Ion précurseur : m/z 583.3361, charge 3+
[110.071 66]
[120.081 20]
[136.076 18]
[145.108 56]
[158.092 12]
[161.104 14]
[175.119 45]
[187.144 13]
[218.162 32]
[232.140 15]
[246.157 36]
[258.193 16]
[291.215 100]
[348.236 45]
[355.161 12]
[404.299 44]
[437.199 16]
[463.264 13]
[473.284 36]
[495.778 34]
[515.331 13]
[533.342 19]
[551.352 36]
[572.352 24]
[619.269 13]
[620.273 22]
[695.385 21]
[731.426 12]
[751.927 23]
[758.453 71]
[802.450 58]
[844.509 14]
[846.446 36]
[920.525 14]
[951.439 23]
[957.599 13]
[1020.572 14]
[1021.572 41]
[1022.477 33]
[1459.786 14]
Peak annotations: y1 = 291.22, y2 = 404.30, y3 = 533.34, y5 = 758.45, y10++ = 695.39, y11++ = 751.93, b1 = 246.16, b3 = 473.28, b4 = 572.35, b7++ = 495.78, y3-H2O = 515.33, a1 = 218.16, int PQE = 355.16, F immonium = 120.08, tag ion = 145.11
Match: [+144.1021]-TINVFRDPQEIK[+144.1021]
Estimated probability: 0.99
PTMs: an iTRAQ 4-plex tag on the N-terminus and an iTRAQ 4-plex tag on K12
Calculated monoisotopic mass: 1746.9872 Da
Mass error: -0.4 ppm
Intensity explained: 47%
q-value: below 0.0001
Protein match: Dynein axonemal intermediate chain 2 (Dnai2, A2AC93)
Precursor neutral mass: 1746.986 Da
Residues whose order the peaks leave open: F5-D7, P8-Q9

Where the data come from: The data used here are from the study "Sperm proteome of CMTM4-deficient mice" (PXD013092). Organism(s): Mus musculus. Recorded for this sample: material: sperm; itraq mix: Cmtm4 knockout and wild type. Cleavage enzyme: trypsin. Tandem mass spectra were obtained on Q Exactive.